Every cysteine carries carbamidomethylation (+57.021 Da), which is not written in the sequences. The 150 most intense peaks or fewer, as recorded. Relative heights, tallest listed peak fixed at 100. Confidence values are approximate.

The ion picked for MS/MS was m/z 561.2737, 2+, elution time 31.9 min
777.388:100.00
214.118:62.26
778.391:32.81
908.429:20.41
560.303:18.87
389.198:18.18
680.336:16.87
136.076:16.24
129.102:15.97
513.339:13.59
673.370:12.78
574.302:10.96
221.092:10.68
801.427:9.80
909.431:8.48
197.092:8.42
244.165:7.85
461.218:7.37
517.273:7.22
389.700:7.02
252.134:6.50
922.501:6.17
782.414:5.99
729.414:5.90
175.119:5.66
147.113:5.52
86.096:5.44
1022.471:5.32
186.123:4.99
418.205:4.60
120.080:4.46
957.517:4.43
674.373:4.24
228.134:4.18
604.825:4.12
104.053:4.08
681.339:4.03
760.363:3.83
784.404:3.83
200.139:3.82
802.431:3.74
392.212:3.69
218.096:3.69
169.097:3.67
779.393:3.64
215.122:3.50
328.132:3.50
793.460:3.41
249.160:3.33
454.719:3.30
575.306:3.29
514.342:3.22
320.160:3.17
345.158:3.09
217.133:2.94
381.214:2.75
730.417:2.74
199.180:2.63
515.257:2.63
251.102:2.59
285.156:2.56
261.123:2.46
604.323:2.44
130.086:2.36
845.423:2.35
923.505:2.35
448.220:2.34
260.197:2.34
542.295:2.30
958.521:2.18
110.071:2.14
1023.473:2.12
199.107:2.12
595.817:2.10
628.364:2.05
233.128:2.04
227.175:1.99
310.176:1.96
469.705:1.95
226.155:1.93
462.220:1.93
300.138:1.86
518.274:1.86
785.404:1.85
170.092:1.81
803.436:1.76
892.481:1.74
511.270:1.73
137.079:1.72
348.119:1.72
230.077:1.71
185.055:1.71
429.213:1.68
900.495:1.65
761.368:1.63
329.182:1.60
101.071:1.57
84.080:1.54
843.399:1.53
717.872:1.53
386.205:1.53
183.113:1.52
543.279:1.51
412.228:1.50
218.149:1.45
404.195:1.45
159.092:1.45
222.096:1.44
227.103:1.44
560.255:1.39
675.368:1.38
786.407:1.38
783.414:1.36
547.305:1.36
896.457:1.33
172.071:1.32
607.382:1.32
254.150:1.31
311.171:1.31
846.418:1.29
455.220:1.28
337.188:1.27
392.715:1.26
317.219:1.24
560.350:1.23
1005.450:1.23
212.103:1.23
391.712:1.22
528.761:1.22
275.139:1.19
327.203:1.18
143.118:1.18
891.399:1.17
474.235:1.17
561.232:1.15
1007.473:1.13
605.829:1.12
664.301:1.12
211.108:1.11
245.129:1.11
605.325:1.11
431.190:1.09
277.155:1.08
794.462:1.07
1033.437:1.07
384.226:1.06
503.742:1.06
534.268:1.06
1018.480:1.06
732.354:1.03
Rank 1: VNMPYVNER (confidence 99%)
Modified residues: none | Formula: C48H76N14O15S | Precursor error: -0.6 ppm | Bond coverage: 7 of 8 | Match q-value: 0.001 | Source protein: Small ribosomal subunit protein uS2 (rpsB, A0A2G9IGJ8) | Species: Prevotella intermedia | Precursor neutral mass: 1120.533 Da
Fragment ions:
104.053  imm. M
136.076  imm. Y
137.079  imm. Y M+1
175.119  y_1
186.123  a_2
197.092  b_2-NH3
214.118  b_2
215.122  b_2 M+1
233.128  internal-PY-CO
261.123  internal-PY
328.132  b_3-NH3
345.158  b_3
389.198  y_6++
389.700  y_6++ M+1
418.205  y_3
454.719  y_7++
455.220  y_7++ M+1
474.235  internal-PYVN
517.273  y_4
518.274  y_4 M+1
680.336  y_5
681.339  y_5 M+1
760.363  y_6-NH3
761.368  y_6-NH3 M+1
777.388  y_6
778.391  y_6 M+1
779.393  y_6 M+2
891.399  y_7-NH3
908.429  y_7
909.431  y_7 M+1
1005.450  y_8-NH3
1022.471  y_8
1023.473  y_8 M+1

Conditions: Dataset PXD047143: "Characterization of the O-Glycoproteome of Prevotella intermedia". The sample was sourced from Prevotella intermedia ATCC 25611 = DSM 20706. Digestion was done with trypsin. Source instrument: Orbitrap Fusion Lumos.